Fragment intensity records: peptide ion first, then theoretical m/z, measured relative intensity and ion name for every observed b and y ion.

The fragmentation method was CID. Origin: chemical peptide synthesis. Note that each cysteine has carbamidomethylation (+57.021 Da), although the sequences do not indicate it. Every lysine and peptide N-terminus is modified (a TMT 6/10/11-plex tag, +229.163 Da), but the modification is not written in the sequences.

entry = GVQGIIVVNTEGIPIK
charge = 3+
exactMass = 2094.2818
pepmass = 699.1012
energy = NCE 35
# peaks
293.710 1.12 y3(2+)
376.276 14.61 y1
386.260 1.12 b2
489.360 2.25 y2
514.319 1.12 b3
586.413 100.00 y3
600.363 3.37 y9(2+)
649.898 1.12 y10(2+)
684.424 11.23 b5
756.518 22.46 y5
797.508 7.86 b6
885.561 2.25 y6
896.577 10.11 b7
995.645 12.36 b8
1109.688 3.37 b9
1396.800 1.12 b12
$$$$

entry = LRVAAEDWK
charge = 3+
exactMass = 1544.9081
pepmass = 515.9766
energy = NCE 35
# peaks
250.181 3.45 b2(2+)
299.716 1.72 b3(2+)
343.254 1.72 b1
370.753 1.72 b5(2+)
376.276 27.59 y1
435.274 20.69 b6(2+)
474.753 8.62 y6(2+)
492.787 100.00 b7(2+)
499.355 12.07 b2
562.355 67.24 y2
585.827 3.45 b8(2+)
669.461 18.97 b4
677.382 15.52 y3
806.425 3.45 y4
869.541 1.72 b6
877.462 3.45 y5
984.568 6.90 b7
$$$$

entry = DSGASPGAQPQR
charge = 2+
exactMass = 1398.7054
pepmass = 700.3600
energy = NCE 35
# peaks
303.178 1.00 y2
345.197 54.00 b1
400.230 29.00 y3
432.229 18.99 b2
489.251 17.00 b3
528.289 9.00 y4
560.288 38.99 b4
599.326 6.00 y5
647.320 96.00 b5
656.347 16.00 y6
744.373 4.00 b6
753.400 87.99 y7
801.394 13.00 b7
840.432 41.99 y8
872.431 37.99 b8
911.469 12.00 y9
968.491 32.01 y10
1000.490 100.00 b9
1055.523 91.99 y11
1097.542 1.00 b10
1225.601 20.00 b11
$$$$

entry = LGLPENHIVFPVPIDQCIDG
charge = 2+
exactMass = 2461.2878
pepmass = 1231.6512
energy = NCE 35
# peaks
400.276 3.28 b2
464.181 1.64 y4
513.360 11.47 b3
592.240 4.92 y5
675.393 9.84 b10(2+)
707.266 1.64 y6
739.455 6.56 b5
773.453 4.92 b12(2+)
821.980 3.28 b13(2+)
853.498 6.56 b6
878.522 4.92 b14(2+)
917.403 73.78 y8
936.035 21.31 b15(2+)
990.557 26.22 b7
1000.064 9.84 b16(2+)
1016.472 3.28 y9
1080.080 18.03 b17(2+)
1103.641 42.63 b8
1113.525 59.03 y10
1136.622 29.52 b18(2+)
1194.135 100.00 b19(2+)
1202.709 100.00 b9
1260.593 59.03 y11
1349.778 73.78 b10
1359.661 14.76 y12
1446.831 4.92 b11
1472.745 6.56 y13
1545.899 83.59 b12
1609.804 4.92 y14
1642.952 3.28 b13
1723.847 3.28 y15
1756.036 6.56 b14
1871.063 13.11 b15
1949.943 6.56 y17
$$$$

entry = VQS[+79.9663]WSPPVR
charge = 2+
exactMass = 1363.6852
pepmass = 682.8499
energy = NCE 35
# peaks
329.239 6.00 b1
371.240 2.00 y3
457.297 5.00 b2
468.293 100.00 y4
555.325 11.00 y5
741.404 24.00 y6
810.375 3.00 b4
897.407 27.00 b5
908.403 1.00 y7
1190.581 3.00 b8
$$$$

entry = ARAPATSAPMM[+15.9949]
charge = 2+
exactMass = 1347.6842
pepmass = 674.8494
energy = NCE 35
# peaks
297.094 5.00 y2
301.207 1.00 b1
394.146 45.00 y3
399.245 1.00 b6(2+)
442.761 5.00 b7(2+)
457.308 4.00 b2
465.184 8.00 y4
478.280 24.00 b8(2+)
526.806 25.00 b9(2+)
528.346 5.00 b3
592.326 64.01 b10(2+)
625.398 2.00 b4
653.263 7.00 y6
696.435 4.00 b5
797.483 6.00 b6
821.353 3.00 y8
884.515 9.00 b7
892.390 2.00 y9
955.552 100.00 b8
1048.491 2.00 y10
1183.646 8.00 b10
$$$$